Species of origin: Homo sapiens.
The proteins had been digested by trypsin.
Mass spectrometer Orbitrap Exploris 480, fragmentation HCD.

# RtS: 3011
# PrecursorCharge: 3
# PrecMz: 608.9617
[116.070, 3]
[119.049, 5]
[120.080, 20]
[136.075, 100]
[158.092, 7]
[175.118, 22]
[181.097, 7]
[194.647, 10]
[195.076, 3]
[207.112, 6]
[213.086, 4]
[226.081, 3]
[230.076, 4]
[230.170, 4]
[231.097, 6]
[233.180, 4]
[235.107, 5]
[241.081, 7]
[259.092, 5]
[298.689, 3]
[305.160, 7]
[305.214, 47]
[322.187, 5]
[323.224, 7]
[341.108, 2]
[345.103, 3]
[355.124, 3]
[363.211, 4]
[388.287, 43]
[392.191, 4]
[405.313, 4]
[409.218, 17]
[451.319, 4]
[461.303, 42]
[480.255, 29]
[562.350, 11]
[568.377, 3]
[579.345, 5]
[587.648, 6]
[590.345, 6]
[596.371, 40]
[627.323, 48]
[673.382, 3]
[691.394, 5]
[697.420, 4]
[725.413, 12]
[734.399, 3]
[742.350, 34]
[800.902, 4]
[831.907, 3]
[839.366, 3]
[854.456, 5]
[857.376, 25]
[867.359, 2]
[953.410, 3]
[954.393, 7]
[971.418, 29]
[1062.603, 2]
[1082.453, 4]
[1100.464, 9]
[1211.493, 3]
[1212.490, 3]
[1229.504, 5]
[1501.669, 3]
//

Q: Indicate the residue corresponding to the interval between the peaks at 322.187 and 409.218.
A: The distance between the peaks is 87.031, which fits the residue mass of serine (S), 87.032.

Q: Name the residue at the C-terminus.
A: Arginine, R.

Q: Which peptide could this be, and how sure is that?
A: YK[TMTpro]EENDDFASFR (prob. 0.99)

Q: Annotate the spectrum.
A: 175.118 is y1, 322.187 is y2, 409.218 is y3, 480.255 is y4, 627.323 is y5, 742.350 is y6, 857.376 is y7, 971.418 is y8, 1100.464 is y9, 1229.504 is y10, 596.371 is b2, 298.689 is b2²⁺, 725.413 is b3, 363.211 is b3²⁺, 854.456 is b4, 158.092 is y1-NH3, 305.160 is y2-NH3, 392.191 is y3-NH3, 839.366 is y7-H2O, 953.410 is y8-H2O, 954.393 is y8-NH3, 1082.453 is y9-H2O, 1211.493 is y10-H2O, 579.345 is b2-NH3, 568.377 is a2, 697.420 is a3, 207.112 is int. SF-CO, 230.076 is int. ND, 231.097 is int. EE-CO, 235.107 is int. SF, 241.081 is int. EE-H2O, 259.092 is int. EE, 345.103 is int. NDD, 562.350 is int. K[TMTpro]E, 673.382 is int. K[TMTpro]EE-H2O, 691.394 is int. K[TMTpro]EE, 120.080 is Imm-F, 136.075 is Imm-Y, 305.214 is whole tag, 1212.490 is y10-H2O M+1

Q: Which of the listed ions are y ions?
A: y1, y2, y3, y4, y5, y6, y7, y8, y9 and y10.

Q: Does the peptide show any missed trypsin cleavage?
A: The number of missed sites is 1: after K2.